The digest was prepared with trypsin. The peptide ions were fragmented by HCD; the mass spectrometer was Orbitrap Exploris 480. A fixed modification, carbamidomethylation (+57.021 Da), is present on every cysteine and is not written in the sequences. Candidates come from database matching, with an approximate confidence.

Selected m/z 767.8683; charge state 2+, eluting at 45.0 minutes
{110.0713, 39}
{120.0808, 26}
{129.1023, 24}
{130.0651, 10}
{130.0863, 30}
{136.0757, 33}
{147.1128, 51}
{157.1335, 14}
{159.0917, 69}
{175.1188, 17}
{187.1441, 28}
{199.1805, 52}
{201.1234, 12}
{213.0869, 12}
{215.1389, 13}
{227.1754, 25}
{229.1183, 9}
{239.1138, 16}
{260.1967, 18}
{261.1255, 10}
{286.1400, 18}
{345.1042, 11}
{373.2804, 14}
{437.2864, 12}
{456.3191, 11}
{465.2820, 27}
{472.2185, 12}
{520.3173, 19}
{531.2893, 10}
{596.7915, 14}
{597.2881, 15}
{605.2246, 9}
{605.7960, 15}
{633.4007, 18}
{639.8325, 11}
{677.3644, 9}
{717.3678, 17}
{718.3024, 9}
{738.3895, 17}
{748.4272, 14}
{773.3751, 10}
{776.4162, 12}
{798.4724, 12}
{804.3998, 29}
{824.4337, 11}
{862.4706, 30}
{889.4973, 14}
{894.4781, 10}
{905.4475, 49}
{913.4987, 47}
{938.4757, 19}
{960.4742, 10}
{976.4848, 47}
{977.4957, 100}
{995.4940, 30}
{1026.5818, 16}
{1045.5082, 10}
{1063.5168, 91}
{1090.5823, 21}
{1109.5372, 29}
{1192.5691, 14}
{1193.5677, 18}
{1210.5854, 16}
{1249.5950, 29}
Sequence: ADVWSATSWNELR
Conf.: very high, 99%
Modified residues: none; Calculated mass: 1533.7212 Da; Share of listed intensity explained: 27%; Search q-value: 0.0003; Order taken from the database: A1-V3, N10-L12
Matched peaks:
W immonium 159.0917
y1 175.1188
b3 286.1400
b4 472.2185
y4 531.2893
y5 717.3678
y6 804.3998
y7 905.4475
y8 976.4848
y9-H2O 1045.5082
y9 1063.5168
y10 1249.5950